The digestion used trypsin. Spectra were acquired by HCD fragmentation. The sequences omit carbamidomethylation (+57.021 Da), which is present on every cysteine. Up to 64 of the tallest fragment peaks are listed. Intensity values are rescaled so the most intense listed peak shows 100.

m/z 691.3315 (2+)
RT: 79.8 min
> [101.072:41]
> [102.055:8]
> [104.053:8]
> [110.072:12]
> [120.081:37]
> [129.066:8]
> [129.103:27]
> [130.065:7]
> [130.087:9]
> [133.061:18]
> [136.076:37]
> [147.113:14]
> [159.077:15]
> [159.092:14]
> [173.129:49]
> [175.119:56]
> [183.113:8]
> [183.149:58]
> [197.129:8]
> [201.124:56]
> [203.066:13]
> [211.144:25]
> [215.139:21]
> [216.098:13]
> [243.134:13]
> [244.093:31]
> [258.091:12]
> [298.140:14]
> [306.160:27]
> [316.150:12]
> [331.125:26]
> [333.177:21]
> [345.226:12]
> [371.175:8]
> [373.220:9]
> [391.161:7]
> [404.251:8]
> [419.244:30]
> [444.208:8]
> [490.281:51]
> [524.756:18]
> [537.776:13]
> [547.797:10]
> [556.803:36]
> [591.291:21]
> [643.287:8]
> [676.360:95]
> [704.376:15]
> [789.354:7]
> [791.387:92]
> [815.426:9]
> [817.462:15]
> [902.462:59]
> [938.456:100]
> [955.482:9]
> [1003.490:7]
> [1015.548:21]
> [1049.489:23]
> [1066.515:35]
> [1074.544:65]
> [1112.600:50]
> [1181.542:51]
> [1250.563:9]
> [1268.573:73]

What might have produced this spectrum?
ISN(deam)QFDWALMR
Reliability: 0.99

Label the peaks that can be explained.
175.119 y1, 306.160 y2, 419.244 y3, 490.281 y4, 676.360 y5, 791.387 y6, 938.456 y7, 1066.515 y8, 1181.542 y9, 1268.573 y10, 201.124 b2, 316.150 b3, 444.208 b4, 1049.489 y8-17, 524.756 y8-18^2, 1250.563 y10-18, 183.113 b2-18, 298.140 b3-18, 173.129 a2, 203.066 int(SN(deam)), 216.098 int(N(deam)Q-28), 244.093 int(N(deam)Q), 331.125 int(SN(deam)Q), 391.161 int(N(deam)QF), 101.072 imm. Q, 104.053 imm. M, 120.081 imm. F, 159.092 imm. W
Another precursor seems to contribute: GSQMGTVQPIPCLLSMPTR [z=3] - 373.220 y3, 591.291 y5, 704.376 y6, 789.354 b8, 817.462 y7, 1074.544 y9